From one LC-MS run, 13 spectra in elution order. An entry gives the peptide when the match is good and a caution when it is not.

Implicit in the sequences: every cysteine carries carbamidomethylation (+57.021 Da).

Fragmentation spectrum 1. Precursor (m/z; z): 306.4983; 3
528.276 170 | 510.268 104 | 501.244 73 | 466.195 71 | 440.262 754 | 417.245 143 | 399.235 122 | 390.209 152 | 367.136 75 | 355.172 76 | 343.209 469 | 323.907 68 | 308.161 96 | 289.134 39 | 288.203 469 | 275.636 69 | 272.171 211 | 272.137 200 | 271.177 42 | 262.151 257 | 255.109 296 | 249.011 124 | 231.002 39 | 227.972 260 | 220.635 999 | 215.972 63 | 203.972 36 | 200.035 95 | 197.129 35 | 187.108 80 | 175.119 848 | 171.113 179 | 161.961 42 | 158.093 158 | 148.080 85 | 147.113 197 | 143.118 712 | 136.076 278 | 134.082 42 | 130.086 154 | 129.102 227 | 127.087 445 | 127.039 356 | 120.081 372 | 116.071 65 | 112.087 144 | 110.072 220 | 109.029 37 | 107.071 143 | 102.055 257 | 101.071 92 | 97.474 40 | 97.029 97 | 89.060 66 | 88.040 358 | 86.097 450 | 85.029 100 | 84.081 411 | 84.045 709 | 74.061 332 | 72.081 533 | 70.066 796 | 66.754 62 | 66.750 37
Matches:
  DRTQELR - strong
Annotated peaks: 74.061 -> T immonium, 84.045 -> E-H2O immonium, 86.097 -> L/I immonium, 88.040 -> a1, 101.071 -> Q immonium, 102.055 -> E immonium, 112.087 -> R-NH3 immonium, 158.093 -> y1-NH3, 175.119 -> y1, 255.109 -> b2-NH3, 271.177 -> y2-NH3, 272.137 -> b2, 288.203 -> y2, 355.172 -> b3-H2O, 399.235 -> y3-H2O, 417.245 -> y3, 501.244 -> b4, 528.276 -> y4-NH3

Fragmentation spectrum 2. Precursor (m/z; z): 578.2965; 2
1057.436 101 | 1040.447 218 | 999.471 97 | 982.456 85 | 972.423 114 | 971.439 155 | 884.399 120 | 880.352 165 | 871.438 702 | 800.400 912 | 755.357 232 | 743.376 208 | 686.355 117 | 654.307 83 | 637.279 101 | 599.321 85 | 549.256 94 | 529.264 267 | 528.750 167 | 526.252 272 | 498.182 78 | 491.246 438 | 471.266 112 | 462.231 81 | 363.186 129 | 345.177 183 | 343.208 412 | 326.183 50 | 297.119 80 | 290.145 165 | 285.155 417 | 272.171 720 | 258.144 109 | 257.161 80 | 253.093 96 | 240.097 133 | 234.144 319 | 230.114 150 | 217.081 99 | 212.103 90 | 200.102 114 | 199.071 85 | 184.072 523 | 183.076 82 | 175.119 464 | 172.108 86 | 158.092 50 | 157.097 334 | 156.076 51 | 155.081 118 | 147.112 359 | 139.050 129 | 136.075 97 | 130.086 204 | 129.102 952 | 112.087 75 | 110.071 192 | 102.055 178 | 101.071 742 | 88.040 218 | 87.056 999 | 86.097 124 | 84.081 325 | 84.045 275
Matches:
  GVQAGGSQQPAR - very strong
Annotated peaks: 84.045 -> Q-NH3 immonium, 101.071 -> Q immonium, 112.087 -> R-NH3 immonium, 129.102 -> a2, 157.097 -> b2, 158.092 -> y1-NH3, 175.119 -> y1, 257.161 -> a3, 285.155 -> b3, 326.183 -> y3-NH3, 343.208 -> y3, 363.186 -> y7-H2O²⁺, 471.266 -> y4, 491.246 -> y10-H2O²⁺, 599.321 -> y5, 686.355 -> y6, 743.376 -> y7, 800.400 -> y8, 871.438 -> y9

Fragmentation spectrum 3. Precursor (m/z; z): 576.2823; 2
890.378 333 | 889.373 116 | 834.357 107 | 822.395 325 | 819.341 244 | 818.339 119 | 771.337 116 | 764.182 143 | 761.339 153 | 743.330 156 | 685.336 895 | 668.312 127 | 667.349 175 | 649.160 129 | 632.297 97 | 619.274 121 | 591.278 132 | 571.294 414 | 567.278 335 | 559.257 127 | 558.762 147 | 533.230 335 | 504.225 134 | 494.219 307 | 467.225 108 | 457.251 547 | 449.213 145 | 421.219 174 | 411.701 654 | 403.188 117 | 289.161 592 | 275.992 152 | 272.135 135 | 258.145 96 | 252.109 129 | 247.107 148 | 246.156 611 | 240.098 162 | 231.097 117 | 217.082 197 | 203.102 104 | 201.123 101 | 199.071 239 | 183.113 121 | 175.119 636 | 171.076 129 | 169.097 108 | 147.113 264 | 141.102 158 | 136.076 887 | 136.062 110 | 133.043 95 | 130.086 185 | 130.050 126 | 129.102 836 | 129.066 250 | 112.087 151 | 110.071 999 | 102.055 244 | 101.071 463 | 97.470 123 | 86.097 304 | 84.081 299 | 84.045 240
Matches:
  ESLHNNPANR - very strong
Annotated peaks: 84.045 -> E-H2O immonium, 86.097 -> L/I immonium, 102.055 -> a1, 110.071 -> H immonium, 112.087 -> R-NH3 immonium, 141.102 -> internal PA-CO, 169.097 -> internal PA, 175.119 -> y1, 183.113 -> internal SL-H2O, 199.071 -> b2-H2O, 201.123 -> internal SL, 217.082 -> b2, 252.109 -> internal HN, 272.135 -> y2-NH3, 289.161 -> y2, 403.188 -> y7-NH3²⁺, 411.701 -> y7²⁺, 449.213 -> b4-H2O, 457.251 -> y4, 467.225 -> b4, 567.278 -> precursor-H2O²⁺, 571.294 -> y5, 668.312 -> y6-NH3, 685.336 -> y6, 822.395 -> y7

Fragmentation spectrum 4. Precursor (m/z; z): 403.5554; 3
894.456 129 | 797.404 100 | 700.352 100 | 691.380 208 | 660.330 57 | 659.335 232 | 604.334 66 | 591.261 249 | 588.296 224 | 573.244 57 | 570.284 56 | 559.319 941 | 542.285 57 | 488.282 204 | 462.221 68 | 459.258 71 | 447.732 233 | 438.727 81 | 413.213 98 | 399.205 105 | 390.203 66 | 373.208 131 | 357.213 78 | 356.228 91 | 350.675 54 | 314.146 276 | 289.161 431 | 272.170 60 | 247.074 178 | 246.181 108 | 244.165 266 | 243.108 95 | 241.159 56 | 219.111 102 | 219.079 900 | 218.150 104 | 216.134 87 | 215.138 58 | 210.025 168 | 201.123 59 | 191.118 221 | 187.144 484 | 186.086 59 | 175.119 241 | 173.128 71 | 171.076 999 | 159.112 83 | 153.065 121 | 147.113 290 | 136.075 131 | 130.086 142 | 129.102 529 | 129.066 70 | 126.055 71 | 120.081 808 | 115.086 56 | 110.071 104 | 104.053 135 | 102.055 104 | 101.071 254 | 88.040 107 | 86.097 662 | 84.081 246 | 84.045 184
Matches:
  VSKPPPTEPEK - strong
Annotated peaks: 84.045 -> E-H2O immonium, 84.081 -> K-NH3 immonium, 102.055 -> E immonium, 129.102 -> y1-H2O, 130.086 -> y1-NH3, 147.113 -> y1, 159.112 -> a2, 373.208 -> y3, 390.203 -> y7-H2O²⁺, 399.205 -> y7²⁺, 438.727 -> y8-H2O²⁺, 447.732 -> y8²⁺, 700.352 -> y6, 797.404 -> y7, 894.456 -> y8

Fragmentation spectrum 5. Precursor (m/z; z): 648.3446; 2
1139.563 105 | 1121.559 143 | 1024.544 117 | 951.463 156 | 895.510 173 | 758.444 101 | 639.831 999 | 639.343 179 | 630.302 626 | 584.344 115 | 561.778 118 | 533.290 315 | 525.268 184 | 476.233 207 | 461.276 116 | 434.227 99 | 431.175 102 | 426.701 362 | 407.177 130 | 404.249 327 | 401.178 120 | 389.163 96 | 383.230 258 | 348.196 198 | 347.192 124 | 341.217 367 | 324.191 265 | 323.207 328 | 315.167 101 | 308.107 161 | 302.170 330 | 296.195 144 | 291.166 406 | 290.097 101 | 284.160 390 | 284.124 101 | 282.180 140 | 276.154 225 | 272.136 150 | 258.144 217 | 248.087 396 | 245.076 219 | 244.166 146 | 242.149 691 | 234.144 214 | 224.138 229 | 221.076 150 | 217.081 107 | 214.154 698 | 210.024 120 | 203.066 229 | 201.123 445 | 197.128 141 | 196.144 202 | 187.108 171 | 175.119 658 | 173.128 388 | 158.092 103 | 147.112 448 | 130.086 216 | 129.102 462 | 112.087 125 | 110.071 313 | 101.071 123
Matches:
  RDEHSGAVVVAR - very strong
Annotated peaks: 110.071 -> H immonium, 112.087 -> R-NH3 immonium, 158.092 -> y1-NH3, 175.119 -> y1, 272.136 -> b2, 315.167 -> internal SGAV, 401.178 -> b3, 426.701 -> b8²⁺, 476.233 -> b9²⁺, 561.778 -> y11-NH3²⁺, 639.343 -> precursor-H2O²⁺, 639.831 -> precursor-NH3²⁺, 758.444 -> y8, 895.510 -> y9, 951.463 -> b9, 1024.544 -> y10, 1121.559 -> b11, 1139.563 -> y11

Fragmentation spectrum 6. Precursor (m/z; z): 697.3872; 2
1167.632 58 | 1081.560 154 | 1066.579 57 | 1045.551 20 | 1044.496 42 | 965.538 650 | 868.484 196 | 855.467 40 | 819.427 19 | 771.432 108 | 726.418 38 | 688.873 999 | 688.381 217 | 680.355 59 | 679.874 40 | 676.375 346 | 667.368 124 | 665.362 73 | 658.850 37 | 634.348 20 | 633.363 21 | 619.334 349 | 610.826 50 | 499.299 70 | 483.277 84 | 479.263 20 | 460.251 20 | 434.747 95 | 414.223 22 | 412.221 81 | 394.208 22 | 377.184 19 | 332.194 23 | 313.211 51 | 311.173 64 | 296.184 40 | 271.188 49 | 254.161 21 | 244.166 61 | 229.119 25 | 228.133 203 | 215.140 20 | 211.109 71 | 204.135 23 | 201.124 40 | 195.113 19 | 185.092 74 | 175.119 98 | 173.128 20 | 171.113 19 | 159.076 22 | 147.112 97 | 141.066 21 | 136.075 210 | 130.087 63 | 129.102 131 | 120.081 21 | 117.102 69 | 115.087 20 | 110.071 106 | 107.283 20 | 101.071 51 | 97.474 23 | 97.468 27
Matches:
  RRPEIGGELGGPR - strong
Annotated peaks: 175.119 -> y1, 254.161 -> y2-H2O, 296.184 -> b2-NH3, 313.211 -> b2, 499.299 -> y5, 610.826 -> y12-NH3²⁺, 619.334 -> y12²⁺, 688.381 -> precursor-H2O²⁺, 688.873 -> precursor-NH3²⁺, 855.467 -> y9, 1081.560 -> y11
Likely co-fragmented peptide: VQTTPPPTIQGQK/2 at m/z 697.89, with 147.112 -> y1, 228.133 -> b2, 332.194 -> y3, 460.251 -> y4, 771.432 -> y7, 868.484 -> y8, 965.538 -> y9, 1167.632 -> y11

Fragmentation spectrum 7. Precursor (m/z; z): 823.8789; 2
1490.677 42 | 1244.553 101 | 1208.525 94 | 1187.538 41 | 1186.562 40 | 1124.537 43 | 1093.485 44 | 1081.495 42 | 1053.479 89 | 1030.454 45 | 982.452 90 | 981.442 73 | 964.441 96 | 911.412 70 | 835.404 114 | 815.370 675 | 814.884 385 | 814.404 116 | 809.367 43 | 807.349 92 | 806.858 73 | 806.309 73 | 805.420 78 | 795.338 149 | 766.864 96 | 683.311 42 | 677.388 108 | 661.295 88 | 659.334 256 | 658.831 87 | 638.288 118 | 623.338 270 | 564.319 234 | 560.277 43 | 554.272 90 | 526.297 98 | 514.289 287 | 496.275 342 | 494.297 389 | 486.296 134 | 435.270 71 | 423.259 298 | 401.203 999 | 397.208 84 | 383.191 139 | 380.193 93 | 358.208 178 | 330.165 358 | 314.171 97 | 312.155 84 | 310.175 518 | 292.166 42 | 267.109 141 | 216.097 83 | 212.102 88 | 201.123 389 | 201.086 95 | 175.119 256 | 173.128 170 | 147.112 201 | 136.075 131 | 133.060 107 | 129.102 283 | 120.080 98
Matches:
  NPARDEEGVFENNR - very strong
Annotated peaks: 120.080 -> F immonium, 175.119 -> y1, 212.102 -> b2, 554.272 -> b5, 661.295 -> y5-H2O, 683.311 -> b6, 766.864 -> y13²⁺, 795.338 -> b7-NH3, 814.884 -> precursor-H2O²⁺, 815.370 -> precursor-NH3²⁺, 835.404 -> y7, 964.441 -> y8, 1093.485 -> y9, 1208.525 -> y10, 1244.553 -> b11

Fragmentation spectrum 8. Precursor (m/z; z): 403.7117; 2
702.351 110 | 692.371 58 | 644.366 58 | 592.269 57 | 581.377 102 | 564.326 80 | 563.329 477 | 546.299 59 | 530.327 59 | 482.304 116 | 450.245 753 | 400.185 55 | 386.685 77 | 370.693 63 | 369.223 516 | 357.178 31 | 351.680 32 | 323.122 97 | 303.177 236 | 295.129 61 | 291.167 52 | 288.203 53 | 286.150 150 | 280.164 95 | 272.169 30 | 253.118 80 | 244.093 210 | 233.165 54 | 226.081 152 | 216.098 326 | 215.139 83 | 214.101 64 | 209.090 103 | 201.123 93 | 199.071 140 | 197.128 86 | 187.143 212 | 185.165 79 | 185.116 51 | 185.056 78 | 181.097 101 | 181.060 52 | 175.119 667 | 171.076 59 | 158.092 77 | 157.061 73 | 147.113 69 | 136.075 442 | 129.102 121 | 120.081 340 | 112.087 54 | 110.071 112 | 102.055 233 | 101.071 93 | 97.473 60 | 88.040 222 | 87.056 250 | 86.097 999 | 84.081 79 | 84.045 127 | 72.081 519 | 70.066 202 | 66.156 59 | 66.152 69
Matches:
  NEPPPPR - strong
Annotated peaks: 70.066 -> P immonium, 84.045 -> E-H2O immonium, 87.056 -> a1, 102.055 -> E immonium, 112.087 -> R-NH3 immonium, 158.092 -> y1-NH3, 175.119 -> y1, 216.098 -> a2, 226.081 -> b2-H2O, 244.093 -> b2, 272.169 -> y2, 369.223 -> y3, 546.299 -> y5-NH3, 563.329 -> y5, 692.371 -> y6

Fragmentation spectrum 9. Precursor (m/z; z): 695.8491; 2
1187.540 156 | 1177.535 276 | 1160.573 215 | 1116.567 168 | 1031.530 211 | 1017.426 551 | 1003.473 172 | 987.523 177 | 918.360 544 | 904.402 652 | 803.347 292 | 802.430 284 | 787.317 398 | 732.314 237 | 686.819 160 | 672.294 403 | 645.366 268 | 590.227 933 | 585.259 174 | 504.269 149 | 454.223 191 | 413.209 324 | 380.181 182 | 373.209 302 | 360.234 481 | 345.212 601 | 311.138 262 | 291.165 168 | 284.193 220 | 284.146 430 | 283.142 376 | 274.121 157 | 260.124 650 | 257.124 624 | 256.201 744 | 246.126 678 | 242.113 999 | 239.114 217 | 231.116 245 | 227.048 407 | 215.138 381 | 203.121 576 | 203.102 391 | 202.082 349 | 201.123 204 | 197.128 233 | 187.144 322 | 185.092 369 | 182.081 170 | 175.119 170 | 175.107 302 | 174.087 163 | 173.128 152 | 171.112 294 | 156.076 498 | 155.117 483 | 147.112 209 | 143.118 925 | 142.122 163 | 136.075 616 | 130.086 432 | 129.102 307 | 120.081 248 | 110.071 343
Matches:
  VMETQAQVDELK - strong
Annotated peaks: 129.102 -> y1-H2O, 130.086 -> y1-NH3, 147.112 -> y1, 203.121 -> a2, 231.116 -> b2, 504.269 -> y4, 802.430 -> y7, 1031.530 -> y9, 1160.573 -> y10
Likely co-fragmented peptide: LTSSVTAYDYSGK/2 at m/z 696.34, with 215.138 -> b2, 291.165 -> y3, 732.314 -> y6, 904.402 -> y8, 1003.473 -> y9, 1177.535 -> y11

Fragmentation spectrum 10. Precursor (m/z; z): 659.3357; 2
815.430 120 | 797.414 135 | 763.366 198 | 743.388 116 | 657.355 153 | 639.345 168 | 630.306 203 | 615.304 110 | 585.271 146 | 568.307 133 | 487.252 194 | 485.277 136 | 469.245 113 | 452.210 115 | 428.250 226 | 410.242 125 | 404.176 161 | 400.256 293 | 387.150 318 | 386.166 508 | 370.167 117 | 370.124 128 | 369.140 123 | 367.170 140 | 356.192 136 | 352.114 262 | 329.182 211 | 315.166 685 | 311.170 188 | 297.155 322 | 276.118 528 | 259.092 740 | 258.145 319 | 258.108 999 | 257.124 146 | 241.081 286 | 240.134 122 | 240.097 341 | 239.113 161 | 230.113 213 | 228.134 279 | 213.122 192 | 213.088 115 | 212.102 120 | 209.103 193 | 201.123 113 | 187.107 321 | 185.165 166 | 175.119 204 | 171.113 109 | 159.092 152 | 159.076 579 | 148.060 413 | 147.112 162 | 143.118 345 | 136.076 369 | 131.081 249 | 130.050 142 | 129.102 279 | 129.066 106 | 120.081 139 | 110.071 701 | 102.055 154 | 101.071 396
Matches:
  HAICEIAVNYK - weak
Annotated peaks: 102.055 -> E immonium, 110.071 -> H immonium, 129.102 -> y1-H2O, 136.076 -> Y immonium, 147.112 -> y1, 209.103 -> b2

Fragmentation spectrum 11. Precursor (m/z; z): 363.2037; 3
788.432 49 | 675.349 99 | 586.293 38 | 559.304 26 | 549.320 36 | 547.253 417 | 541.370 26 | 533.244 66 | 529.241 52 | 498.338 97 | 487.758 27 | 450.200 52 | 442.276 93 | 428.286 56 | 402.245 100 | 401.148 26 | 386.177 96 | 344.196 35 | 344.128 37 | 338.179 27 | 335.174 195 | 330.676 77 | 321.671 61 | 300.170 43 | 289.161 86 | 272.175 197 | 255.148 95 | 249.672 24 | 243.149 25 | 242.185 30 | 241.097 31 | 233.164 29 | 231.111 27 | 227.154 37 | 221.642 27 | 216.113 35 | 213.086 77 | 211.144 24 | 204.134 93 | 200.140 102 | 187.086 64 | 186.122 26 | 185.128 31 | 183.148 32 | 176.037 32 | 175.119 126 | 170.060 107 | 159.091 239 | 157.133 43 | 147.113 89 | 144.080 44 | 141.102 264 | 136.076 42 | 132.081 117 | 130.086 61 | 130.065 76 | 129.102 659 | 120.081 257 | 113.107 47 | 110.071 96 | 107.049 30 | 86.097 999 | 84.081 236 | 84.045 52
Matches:
  LWLKPDMGK - very strong
Annotated peaks: 84.081 -> K-NH3 immonium, 86.097 -> L/I immonium, 129.102 -> y1-H2O, 130.086 -> y1-NH3, 147.113 -> y1, 159.091 -> W immonium, 186.122 -> y2-H2O, 204.134 -> y2, 213.086 -> internal PD, 242.185 -> internal LK, 272.175 -> a2, 300.170 -> b2, 335.174 -> y3, 338.179 -> y6²⁺, 344.128 -> internal PDM, 401.148 -> internal PDMG, 450.200 -> y4, 487.758 -> y8²⁺, 529.241 -> y5-H2O, 547.253 -> y5, 675.349 -> y6, 788.432 -> y7

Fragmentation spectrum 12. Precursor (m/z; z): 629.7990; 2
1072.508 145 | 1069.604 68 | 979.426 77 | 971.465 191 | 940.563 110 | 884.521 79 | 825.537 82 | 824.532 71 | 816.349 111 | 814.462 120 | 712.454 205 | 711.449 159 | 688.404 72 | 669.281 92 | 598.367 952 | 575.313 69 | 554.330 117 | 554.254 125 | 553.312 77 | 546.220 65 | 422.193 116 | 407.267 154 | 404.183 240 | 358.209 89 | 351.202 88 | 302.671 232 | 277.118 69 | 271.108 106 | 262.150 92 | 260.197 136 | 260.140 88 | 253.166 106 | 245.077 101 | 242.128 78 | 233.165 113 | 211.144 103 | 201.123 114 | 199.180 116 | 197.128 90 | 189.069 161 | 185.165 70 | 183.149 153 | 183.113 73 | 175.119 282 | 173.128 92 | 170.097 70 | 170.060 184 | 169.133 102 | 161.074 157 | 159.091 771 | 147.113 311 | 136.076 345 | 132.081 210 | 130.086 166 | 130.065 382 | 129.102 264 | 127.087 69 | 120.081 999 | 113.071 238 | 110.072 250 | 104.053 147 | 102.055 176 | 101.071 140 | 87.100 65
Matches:
  WTGDNMFFIK - very strong
Annotated peaks: 104.053 -> M immonium, 120.081 -> F immonium, 129.102 -> y1-H2O, 130.086 -> y1-NH3, 147.113 -> y1, 159.091 -> W immonium, 260.140 -> a2, 260.197 -> y2, 407.267 -> y3, 554.330 -> y4, 971.465 -> y8, 1072.508 -> y9
Likely co-fragmented peptide: GMEDLIPLVNR/2 at m/z 628.84, with 175.119 -> y1, 189.069 -> b2, 546.220 -> b5, 598.367 -> y5, 711.449 -> y6, 824.532 -> y7

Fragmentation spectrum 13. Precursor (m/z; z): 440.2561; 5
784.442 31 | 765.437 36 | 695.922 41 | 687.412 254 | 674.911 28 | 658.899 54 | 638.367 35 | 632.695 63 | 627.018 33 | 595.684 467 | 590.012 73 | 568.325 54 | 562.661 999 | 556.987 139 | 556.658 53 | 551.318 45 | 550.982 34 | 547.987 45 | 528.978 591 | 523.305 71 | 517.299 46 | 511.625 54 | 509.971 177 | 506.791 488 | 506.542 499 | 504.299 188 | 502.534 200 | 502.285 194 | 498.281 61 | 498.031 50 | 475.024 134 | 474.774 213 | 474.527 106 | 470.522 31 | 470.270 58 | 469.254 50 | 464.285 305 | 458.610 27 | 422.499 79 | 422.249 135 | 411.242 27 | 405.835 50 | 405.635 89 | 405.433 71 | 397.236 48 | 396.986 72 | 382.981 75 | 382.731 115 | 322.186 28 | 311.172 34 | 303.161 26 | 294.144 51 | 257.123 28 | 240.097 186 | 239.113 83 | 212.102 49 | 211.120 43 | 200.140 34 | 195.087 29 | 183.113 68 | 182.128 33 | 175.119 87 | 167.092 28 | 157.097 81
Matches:
  GVQQVTGHGGLRGLLRVFFR - very strong
Annotated peaks: 157.097 -> b2, 167.092 -> internal GH-CO, 175.119 -> y1, 195.087 -> internal GH, 257.123 -> internal QQ, 322.186 -> y2, 464.285 -> y12³⁺, 469.254 -> y3, 509.971 -> y13³⁺, 528.978 -> y14³⁺, 562.661 -> y15³⁺, 568.325 -> y4, 595.684 -> y16³⁺, 638.367 -> y17³⁺, 658.899 -> y11-NH3²⁺, 687.412 -> y12-NH3²⁺, 695.922 -> y12²⁺

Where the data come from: Sample source (organism): Mus musculus. The sample: genotype: wild type. Protease used: trypsin. How were the spectra acquired? On Q Exactive Plus, using HCD.